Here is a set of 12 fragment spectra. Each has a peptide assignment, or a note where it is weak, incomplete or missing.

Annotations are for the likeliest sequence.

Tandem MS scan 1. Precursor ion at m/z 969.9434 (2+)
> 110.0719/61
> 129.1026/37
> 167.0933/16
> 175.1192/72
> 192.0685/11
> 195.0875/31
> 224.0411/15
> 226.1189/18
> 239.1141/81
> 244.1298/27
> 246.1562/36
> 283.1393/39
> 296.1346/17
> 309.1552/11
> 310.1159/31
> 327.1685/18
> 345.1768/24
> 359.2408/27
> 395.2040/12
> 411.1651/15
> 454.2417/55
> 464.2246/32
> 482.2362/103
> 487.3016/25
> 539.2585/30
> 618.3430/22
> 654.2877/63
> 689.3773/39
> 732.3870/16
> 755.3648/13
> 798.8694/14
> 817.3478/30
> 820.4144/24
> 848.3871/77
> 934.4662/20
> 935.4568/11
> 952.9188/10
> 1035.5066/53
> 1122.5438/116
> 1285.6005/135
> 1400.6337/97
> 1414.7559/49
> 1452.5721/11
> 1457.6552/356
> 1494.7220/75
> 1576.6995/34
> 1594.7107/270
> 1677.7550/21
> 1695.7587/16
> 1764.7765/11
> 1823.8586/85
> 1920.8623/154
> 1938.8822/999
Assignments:
175.1192	y1+
246.1562	y2+
359.2408	y3+
487.3016	y4+
618.3430	y5+
689.3773	y6+
820.4144	y7+
934.4662	y8+
1035.5066	y9+
1122.5438	y10+
1285.6005	y11+
1400.6337	y12+
1457.6552	y13+
1594.7107	y14+
1695.7587	y15+
848.3871	y15++
1823.8586	y16+
244.1298	b2+
345.1768	b3+
482.2362	b4+
539.2585	b5+
654.2877	b6+
817.3478	b7+
1764.7765	b16+
1576.6995	y14-H2O+
1677.7550	y15-H2O+
226.1189	b2-H2O+
327.1685	b3-H2O+
464.2246	b4-H2O+
454.2417	a4+
1938.8822	precursor+
167.0933	internal HG-CO
195.0875	internal HG
239.1141	internal TH
296.1346	internal THG
310.1159	internal HGD
411.1651	internal THGD
110.0719	imm. H
Matches:
* DKTHGDYSTNMAMQLAR | 99%
Modified residues: none; Molecular formula: C79H127N25O28S2; Calculated mass: 1937.8724 Da; Matched intensity: 87%; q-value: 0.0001

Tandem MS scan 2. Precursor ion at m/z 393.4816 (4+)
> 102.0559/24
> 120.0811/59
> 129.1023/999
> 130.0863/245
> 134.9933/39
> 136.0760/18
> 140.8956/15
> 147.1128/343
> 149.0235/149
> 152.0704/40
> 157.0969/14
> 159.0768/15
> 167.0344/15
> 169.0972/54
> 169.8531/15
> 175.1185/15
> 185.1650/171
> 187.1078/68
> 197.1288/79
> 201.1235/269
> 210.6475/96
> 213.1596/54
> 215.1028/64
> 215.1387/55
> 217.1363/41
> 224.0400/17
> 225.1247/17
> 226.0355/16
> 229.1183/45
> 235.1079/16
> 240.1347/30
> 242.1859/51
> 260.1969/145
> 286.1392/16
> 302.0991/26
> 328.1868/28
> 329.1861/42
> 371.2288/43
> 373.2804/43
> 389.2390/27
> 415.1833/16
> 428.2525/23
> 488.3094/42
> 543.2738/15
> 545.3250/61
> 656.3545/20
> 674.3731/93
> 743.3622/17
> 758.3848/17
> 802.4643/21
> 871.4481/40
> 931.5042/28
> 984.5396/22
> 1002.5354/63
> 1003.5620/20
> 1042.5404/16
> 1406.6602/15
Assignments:
147.1128	y1+
260.1969	y2+
373.2804	y3+
488.3094	y4+
674.3731	y6+
802.4643	y7+
931.5042	y8+
1002.5354	y9+
213.1596	b2+
328.1868	b3+
656.3545	b12++
129.1023	y1-H2O+
130.0863	y1-NH3+
242.1859	y2-H2O+
984.5396	y9-H2O+
185.1650	a2+
302.0991	internal GED
415.1833	internal GEDI
428.2525	internal DIKA
102.0559	imm. E
Matches:
* IVDIKAEKGEDILK | 99%
Modified residues: none; Molecular formula: C70H123N17O23; Calculated mass: 1569.8978 Da; Matched intensity: 61%; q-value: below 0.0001

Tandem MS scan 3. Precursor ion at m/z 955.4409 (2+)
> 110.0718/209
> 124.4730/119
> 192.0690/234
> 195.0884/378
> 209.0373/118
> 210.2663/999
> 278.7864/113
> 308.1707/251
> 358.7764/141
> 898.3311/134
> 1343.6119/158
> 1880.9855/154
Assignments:
195.0884	b2+
308.1707	b3+
110.0718	imm. H
Matches:
* HGLVTWGETSETC[+71.0371]YQK | 60%

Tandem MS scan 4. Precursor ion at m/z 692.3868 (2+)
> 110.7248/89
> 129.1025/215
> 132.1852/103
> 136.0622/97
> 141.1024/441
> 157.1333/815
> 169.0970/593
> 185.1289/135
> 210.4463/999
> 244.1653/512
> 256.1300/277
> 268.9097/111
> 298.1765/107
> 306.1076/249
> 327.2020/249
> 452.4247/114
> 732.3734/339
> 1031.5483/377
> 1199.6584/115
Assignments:
244.1653	y2+
732.3734	y6+
1031.5483	y9+
1199.6584	y11+
185.1289	b2+
129.1025	y1-H2O+
298.1765	y3-NH3+
157.1333	a2+
141.1024	internal PA-CO
169.0970	internal PA
256.1300	internal PAS
Matches:
* AIPASVIC[+71.0371]KDAPK | 90%

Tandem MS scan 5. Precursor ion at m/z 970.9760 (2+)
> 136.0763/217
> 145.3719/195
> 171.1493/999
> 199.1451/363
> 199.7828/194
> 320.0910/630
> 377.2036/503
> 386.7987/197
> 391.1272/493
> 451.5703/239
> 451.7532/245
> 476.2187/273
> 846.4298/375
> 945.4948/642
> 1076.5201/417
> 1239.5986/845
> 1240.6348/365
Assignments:
377.2036	y3+
846.4298	y7+
945.4948	y8+
1076.5201	y9+
1239.5986	y10+
199.1451	b2+
171.1493	a2+
320.0910	internal GDM[Oxidation]
391.1272	internal GDM[Oxidation]A
136.0763	imm. Y
Matches:
* VVGDM[Oxidation]ALYMVQNNLTEK | 90%
Modified residues: oxidation on M5; Molecular formula: C83H137N21O28S2; Calculated mass: 1939.9383 Da; Matched intensity: 76%; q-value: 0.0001

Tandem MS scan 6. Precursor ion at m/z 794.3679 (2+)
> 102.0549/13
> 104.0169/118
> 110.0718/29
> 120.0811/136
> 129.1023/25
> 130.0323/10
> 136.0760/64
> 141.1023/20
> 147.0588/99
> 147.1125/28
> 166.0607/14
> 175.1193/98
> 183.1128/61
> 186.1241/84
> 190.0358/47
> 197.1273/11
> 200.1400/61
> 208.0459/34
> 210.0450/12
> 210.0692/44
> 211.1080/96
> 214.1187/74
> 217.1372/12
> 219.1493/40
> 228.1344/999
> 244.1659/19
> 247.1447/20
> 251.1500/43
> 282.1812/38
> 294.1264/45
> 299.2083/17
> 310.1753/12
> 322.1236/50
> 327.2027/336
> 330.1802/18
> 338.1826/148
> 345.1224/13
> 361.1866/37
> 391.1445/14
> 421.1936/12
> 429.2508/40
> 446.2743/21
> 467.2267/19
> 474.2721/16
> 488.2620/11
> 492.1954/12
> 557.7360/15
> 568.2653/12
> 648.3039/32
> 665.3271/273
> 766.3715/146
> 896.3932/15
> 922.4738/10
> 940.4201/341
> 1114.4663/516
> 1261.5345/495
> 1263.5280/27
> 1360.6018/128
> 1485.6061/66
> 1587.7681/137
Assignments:
175.1193	y1+
338.1826	y2+
467.2267	y3+
665.3271	y5+
766.3715	y6+
940.4201	y7+
1114.4663	y8+
557.7360	y8++
1261.5345	y9+
1360.6018	y10+
228.1344	b2+
327.2027	b3+
474.2721	b4+
648.3039	y5-NH3+
211.1080	b2-NH3+
310.1753	b3-NH3+
200.1400	a2+
299.2083	a3+
446.2743	a4+
186.1241	internal NV-CO
214.1187	internal NV
219.1493	internal VF-CO
247.1447	internal VF
294.1264	internal FC[+71.0371]-CO
322.1236	internal FC[+71.0371]
361.1866	internal NVF
421.1936	internal VFC[+71.0371]
102.0549	imm. E
120.0811	imm. F
136.0760	imm. Y
Matches:
* INVFC[+71.0371]C[+71.0371]TPTEYR | 90%

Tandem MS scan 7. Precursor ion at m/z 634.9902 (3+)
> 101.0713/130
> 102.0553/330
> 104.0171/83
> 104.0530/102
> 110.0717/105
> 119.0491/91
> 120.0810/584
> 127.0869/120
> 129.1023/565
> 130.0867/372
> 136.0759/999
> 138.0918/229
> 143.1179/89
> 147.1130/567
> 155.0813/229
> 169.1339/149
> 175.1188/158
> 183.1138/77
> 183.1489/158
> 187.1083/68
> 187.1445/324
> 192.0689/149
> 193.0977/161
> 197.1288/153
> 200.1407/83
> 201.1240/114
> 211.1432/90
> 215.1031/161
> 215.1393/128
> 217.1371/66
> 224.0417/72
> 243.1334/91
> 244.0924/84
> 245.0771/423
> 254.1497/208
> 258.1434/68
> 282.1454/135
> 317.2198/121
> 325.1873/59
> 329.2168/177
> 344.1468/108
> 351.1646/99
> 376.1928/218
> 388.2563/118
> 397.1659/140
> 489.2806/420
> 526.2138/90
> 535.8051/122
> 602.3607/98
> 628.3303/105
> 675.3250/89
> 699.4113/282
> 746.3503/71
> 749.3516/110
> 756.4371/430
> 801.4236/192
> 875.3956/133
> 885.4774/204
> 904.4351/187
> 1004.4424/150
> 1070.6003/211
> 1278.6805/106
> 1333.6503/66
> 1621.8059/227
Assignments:
147.1130	y1+
317.2198	y3+
388.2563	y4+
1278.6805	y11+
1621.8059	y14+
282.1454	b3+
526.2138	b5+
129.1023	y1-H2O+
130.0867	y1-NH3+
749.3516	b13-H2O++
155.0813	a2+
254.1497	a3+
344.1468	internal VDE
101.0713	imm. Q
102.0553	imm. E
136.0759	imm. Y
Matches:
* [Gln->pyro-Glu]-QAVDEVLRNDQYTAGIK | 90%
Modified residues: cyclisation to pyroglutamate on the N-terminus; Molecular formula: C82H131N23O29; Calculated mass: 1901.9483 Da; Matched intensity: 37%; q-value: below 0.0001

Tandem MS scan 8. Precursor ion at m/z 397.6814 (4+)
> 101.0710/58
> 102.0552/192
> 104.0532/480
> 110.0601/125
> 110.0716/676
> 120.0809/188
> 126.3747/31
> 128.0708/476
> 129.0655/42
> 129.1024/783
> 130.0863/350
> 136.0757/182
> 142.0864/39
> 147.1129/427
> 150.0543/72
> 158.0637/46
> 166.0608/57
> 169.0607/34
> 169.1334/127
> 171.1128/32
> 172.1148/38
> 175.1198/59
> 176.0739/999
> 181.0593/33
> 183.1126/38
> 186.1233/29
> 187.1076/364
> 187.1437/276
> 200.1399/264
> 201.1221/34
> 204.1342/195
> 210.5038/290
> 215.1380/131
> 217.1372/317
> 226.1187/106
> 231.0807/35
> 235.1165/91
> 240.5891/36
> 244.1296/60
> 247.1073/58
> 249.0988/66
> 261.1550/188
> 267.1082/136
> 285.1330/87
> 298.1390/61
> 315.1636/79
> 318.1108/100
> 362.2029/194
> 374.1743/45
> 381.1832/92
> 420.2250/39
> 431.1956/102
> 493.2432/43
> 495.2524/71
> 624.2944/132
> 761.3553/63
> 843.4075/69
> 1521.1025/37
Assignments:
147.1129	y1+
261.1550	y2+
362.2029	y3+
493.2432	y4+
374.1743	b3+
129.1024	y1-H2O+
130.0863	y1-NH3+
244.1296	y2-NH3+
217.1372	a2+
102.0552	imm. E
104.0532	imm. M
110.0716	imm. H
120.0809	imm. F
Matches:
* MLEHFHEGNMTNK | 90%
Modified residues: none; Molecular formula: C67H102N20O21S2; Calculated mass: 1586.6970 Da; Matched intensity: 42%; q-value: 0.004

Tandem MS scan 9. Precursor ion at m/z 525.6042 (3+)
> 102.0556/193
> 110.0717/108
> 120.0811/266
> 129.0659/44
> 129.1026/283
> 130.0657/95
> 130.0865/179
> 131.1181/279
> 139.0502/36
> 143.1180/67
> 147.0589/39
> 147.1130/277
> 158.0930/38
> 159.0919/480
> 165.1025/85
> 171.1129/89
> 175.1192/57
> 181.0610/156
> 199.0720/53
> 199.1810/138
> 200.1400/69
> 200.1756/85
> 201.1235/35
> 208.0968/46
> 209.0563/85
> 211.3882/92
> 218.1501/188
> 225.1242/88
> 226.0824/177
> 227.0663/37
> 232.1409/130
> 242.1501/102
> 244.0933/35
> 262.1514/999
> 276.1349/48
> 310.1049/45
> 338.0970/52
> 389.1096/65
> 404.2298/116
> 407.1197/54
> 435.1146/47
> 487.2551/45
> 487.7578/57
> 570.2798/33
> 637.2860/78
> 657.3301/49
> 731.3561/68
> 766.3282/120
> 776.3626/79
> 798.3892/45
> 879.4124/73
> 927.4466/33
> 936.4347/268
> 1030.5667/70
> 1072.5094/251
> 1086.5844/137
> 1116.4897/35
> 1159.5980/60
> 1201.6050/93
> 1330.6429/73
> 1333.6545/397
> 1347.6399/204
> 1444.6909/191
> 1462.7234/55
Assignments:
175.1192	y1+
262.1514	y2+
1030.5667	y9+
1159.5980	y10+
1333.6545	y11+
731.3561	y12++
242.1501	b2+
657.3301	b11++
158.0930	y1-NH3+
1444.6909	y12-NH3+
225.1242	b2-NH3+
102.0556	imm. E
Matches:
* LQC[+71.0371]EGLRVEVDSR | 90%

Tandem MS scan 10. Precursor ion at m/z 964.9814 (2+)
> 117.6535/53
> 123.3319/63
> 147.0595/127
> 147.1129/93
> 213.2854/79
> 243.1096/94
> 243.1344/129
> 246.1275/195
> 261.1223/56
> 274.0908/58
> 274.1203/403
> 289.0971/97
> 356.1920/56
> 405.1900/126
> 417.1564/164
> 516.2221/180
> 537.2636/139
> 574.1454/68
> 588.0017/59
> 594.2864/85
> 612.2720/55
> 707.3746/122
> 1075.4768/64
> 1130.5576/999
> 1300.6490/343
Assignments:
147.1129	y1+
537.2636	y4+
707.3746	y6+
1130.5576	y9+
1300.6490	y11+
274.1203	b2+
516.2221	b4+
612.2720	b5-NH3+
246.1275	a2+
243.1096	internal NQ
261.1223	internal PY
289.0971	internal C[+71.0371]N
356.1920	internal NQI
417.1564	internal C[+71.0371]NQ
594.2864	internal PYYAV
Matches:
* VC[+71.0371]NQIGIPYYAVNFEK | 90%

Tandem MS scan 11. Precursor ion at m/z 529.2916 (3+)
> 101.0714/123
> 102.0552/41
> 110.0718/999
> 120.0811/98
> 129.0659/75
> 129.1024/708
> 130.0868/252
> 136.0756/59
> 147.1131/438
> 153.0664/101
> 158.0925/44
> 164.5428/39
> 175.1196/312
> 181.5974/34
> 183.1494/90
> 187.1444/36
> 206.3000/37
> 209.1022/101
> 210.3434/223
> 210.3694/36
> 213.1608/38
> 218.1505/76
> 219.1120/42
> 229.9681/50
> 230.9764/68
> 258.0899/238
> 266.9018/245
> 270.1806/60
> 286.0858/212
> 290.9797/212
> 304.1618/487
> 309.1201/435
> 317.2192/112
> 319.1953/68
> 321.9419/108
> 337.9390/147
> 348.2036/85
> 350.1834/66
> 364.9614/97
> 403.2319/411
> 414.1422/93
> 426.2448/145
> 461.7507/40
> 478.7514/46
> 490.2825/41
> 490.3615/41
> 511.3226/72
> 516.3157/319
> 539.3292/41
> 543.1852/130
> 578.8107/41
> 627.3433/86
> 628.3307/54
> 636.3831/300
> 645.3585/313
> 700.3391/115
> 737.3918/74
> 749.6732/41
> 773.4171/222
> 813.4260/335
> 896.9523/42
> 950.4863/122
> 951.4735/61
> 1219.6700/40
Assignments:
147.1131	y1+
218.1505	y2+
426.2448	y4+
539.3292	y5+
636.3831	y6+
813.4260	b7+
950.4863	b8+
129.1024	y1-H2O+
130.0868	y1-NH3+
183.1494	a2+
348.2036	internal HPL
700.3391	internal PFRSPD
110.0718	imm. H
120.0811	imm. F
Matches:
* LPFRSPDHPLHAAK | 90%
Modified residues: none; Molecular formula: C73H112N22O18; Calculated mass: 1584.8525 Da; Matched intensity: 38%; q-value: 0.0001

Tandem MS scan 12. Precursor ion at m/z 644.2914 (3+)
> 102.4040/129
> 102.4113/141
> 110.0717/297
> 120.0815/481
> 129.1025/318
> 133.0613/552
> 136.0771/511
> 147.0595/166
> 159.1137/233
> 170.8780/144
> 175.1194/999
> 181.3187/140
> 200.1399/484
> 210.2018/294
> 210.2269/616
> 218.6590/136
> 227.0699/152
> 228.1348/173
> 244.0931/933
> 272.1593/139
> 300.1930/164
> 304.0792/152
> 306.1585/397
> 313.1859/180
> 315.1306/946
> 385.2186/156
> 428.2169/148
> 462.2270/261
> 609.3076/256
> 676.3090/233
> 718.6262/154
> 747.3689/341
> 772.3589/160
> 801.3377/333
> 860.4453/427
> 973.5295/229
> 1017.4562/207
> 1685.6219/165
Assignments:
175.1194	y1+
462.2270	y4+
609.3076	y5+
772.3589	y6+
1017.4562	y8+
801.3377	b7+
120.0815	imm. F
136.0771	imm. Y
Matches:
* NKADENEIC[+71.0371]AYFTADR | 90%

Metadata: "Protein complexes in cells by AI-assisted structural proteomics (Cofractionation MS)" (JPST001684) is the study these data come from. The sample was sourced from Bacillus subtilis subsp. subtilis str. 168. Proteolytic enzyme: trypsin. Mass spectrometer: Q Exactive.